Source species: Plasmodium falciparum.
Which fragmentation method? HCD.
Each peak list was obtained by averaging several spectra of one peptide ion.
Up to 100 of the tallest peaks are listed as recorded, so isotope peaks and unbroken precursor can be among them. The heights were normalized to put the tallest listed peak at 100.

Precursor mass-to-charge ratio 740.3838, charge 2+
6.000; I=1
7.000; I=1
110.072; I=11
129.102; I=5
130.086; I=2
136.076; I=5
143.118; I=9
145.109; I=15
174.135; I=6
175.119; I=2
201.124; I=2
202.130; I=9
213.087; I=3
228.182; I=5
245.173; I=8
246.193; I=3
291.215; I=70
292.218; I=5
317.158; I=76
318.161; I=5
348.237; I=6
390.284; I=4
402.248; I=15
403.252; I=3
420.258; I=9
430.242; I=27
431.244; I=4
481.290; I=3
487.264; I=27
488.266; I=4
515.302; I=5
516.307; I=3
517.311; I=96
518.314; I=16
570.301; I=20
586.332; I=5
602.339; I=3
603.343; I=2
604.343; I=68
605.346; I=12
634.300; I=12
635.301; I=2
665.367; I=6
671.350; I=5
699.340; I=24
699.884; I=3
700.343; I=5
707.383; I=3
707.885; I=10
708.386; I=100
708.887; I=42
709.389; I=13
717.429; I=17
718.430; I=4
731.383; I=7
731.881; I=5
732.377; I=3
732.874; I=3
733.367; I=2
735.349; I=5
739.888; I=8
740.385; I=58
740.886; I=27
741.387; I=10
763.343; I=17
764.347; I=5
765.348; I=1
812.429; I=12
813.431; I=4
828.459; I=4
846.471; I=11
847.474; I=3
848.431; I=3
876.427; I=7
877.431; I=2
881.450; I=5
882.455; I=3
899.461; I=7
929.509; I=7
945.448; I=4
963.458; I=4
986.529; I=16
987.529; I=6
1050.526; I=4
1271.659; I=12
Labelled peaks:
291.215,y1 +K[iTRAQ4plex]
420.258,y2 +E
517.311,y3 +P
604.343,y4 +S
717.429,y5 +I
846.471,y6 +E
1050.526,y8 +GM[Oxidation]
202.130,b1 +[iTRAQ4plex]-G
317.158,b2 +D
430.242,b3 +L
487.264,b4 +G
634.300,b5 +M[Oxidation]
763.343,b6 +E
876.427,b7 +I
963.458,b8 +S
586.332,y4-18
828.459,y6-18
929.509,y7-64
986.529,y8-64
570.301,b5-64
699.340,b6-64
812.429,b7-64
899.461,b8-64
945.448,b8-18
174.135,a1
402.248,a3
735.349,a6
848.431,a7
708.386,precursor-64^2+
731.383,precursor-18^2+
740.385,precursor^2+
201.124,IS internal
145.109,tag ion
292.218,y1 13C
318.161,b2 13C
403.252,a3 13C
431.244,b3 13C
488.266,b4 13C
518.314,y3 13C
605.346,y4 13C
635.301,b5 13C
700.343,b6-64 13C
708.887,precursor-64^2+ 13C
709.389,precursor-64^2+ 13C2
718.430,y5 13C
731.881,precursor-18^2+ 13C
732.377,precursor-18^2+ 13C2
732.874,precursor-18^2+ 13C3
740.886,precursor^2+ 13C
741.387,precursor^2+ 13C2
764.347,b6 13C
765.348,b6 13C2
813.431,b7-64 13C
847.474,y6 13C
877.431,b7 13C
987.529,y8-64 13C
Leading candidate: [iTRAQ4plex]-GDLGM[Oxidation]EISPEK[iTRAQ4plex] [confident]
Molecular formula: C57[13C]6H106N14[15N]2O22S | Calculated monoisotopic mass: 1478.7530 Da | Intensity explained: 87% | Stretches of unproven order: none